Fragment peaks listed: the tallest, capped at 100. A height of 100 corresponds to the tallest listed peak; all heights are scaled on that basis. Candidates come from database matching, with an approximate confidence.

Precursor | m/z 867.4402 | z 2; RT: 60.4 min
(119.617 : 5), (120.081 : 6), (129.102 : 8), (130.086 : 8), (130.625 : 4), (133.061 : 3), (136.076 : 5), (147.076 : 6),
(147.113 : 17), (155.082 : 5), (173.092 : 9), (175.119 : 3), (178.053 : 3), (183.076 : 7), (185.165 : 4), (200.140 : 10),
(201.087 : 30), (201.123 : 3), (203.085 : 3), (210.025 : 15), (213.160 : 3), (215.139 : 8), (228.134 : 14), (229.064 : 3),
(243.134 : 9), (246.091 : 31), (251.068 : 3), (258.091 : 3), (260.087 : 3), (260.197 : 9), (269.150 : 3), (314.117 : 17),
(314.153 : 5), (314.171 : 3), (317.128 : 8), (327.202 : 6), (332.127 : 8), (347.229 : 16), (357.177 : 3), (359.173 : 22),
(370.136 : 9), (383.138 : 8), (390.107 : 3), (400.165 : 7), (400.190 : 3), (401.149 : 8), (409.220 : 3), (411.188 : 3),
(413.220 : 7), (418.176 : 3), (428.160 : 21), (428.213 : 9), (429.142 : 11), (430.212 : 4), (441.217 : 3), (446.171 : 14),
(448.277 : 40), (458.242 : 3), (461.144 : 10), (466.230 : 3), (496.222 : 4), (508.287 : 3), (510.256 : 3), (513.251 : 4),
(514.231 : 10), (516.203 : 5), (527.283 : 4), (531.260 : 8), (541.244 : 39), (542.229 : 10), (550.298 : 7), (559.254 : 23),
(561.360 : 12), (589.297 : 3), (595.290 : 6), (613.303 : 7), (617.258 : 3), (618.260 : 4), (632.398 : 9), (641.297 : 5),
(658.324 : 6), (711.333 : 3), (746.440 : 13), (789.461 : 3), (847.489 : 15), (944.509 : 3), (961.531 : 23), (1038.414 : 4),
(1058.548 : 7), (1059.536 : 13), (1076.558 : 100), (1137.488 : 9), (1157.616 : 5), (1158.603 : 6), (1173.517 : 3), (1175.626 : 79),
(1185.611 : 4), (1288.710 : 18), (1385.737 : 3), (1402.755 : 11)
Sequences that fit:
1. EAMNLVDNTNAITSIK (prob. 99%)
Molecular formula: C72H124N20O27S
Precursor mass error: -0.4 ppm
Matched intensity: 75%
Cleavages seen: 14 of 15
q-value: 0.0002
Protein match: DJ-1/PfpI domain-containing protein (PLOB_00002502, A0ABN8QAI9)
Taxon: Porites lobata
Precursor neutral mass: 1732.866 Da
Residues whose order the peaks leave open: E1-A2
Peak assignments:
ion	m/z
y1-H2O	129.10
y1-NH3	130.09
y1	147.11
a2	173.09
b2-H2O	183.08
int(LV-CO)	185.17
int(NL-CO)	200.14
b2	201.09
int(SI)	201.12
int(AM)	203.09
int(LV)	213.16
int(IT)	215.14
int(NL)	228.13
int(MN)	246.09
y2	260.20
b3-H2O	314.12
int(AMN)	317.13
int(NLV)	327.20
b3	332.13
y3	347.23
int(MNL)	359.17
a4	418.18
b4-H2O	428.16
b4-NH3	429.14
int(AMNL)	430.21
b4	446.17
y4	448.28
int(MNLV)	458.24
a5	531.26
b5-H2O	541.24
b5-NH3	542.23
b5	559.25
y5	561.36
y6	632.40
b6-NH3	641.30
b6	658.32
y7	746.44
y8	847.49
y9-NH3	944.51
y9	961.53
y10-H2O	1058.55
y10-NH3	1059.54
y10	1076.56
y11-H2O	1157.62
y11-NH3	1158.60
b11	1173.52
y11	1175.63
y12	1288.71
y13-NH3	1385.74
y13	1402.76

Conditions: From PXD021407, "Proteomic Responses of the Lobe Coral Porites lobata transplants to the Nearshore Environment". The sample originates from Porites lobata. Conditions of this sample: material: coral fragment; extract: host S9 post-mitochondrial protein fraction, tryptic digest. The enzyme used for digestion was trypsin. These are HCD spectra acquired on Q Exactive.